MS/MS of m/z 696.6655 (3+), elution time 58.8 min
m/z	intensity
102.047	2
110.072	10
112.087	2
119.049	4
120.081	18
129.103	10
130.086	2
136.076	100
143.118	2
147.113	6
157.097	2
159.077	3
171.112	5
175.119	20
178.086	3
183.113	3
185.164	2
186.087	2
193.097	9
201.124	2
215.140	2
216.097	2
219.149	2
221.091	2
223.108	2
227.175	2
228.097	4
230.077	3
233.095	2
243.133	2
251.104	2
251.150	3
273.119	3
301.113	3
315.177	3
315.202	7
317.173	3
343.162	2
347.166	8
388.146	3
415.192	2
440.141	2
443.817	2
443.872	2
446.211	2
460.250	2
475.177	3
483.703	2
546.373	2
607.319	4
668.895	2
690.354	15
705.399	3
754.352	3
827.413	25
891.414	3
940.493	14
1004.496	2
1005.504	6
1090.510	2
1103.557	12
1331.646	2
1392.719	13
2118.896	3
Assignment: LGYSSANDLYLHM[+15.9949]FIGDR - 0.90
Modifications: oxidation on M13
Molecular formula: C93H138N24O29S
Calculated monoisotopic mass: 2086.9782 Da
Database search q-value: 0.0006
Neutral mass: 2086.975 Da
Residues whose order the peaks leave open: L1-G2, Y3-Y10, G16-D17
Ion assignments: imm(Y) = 136.076; y7-CH4SO = 827.413; y1 = 175.119; imm(F) = 120.081; y6-CH4SO = 690.354; y8-CH4SO = 940.493; y9-CH4SO = 1103.557; imm(H) = 110.072; int. GY-CO = 193.097; y3 = 347.166; b2 = 171.112; y5 = 607.319; int. SAND = 388.146; y7 = 891.414; int. SA = 159.077; int. ND = 230.077; y6 = 754.352; int. AND = 301.113; int. LH = 251.150; y2-NH3 = 273.119; y4 = 460.250; int. NDL = 343.162; int. YS = 251.104; y8 = 1004.496; a2 = 143.118; int. YS-CO = 223.108; y7++ = 446.211; int. AN = 186.087; imm(R-NH3) = 112.087; int. GY = 221.091

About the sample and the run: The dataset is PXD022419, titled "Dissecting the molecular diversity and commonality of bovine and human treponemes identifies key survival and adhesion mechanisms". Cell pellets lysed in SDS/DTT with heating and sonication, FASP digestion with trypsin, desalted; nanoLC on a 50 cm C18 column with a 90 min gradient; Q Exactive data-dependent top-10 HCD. The sample: material: cell pellet. Proteins were cut into peptides with trypsin. Acquisition instrument: Q Exactive.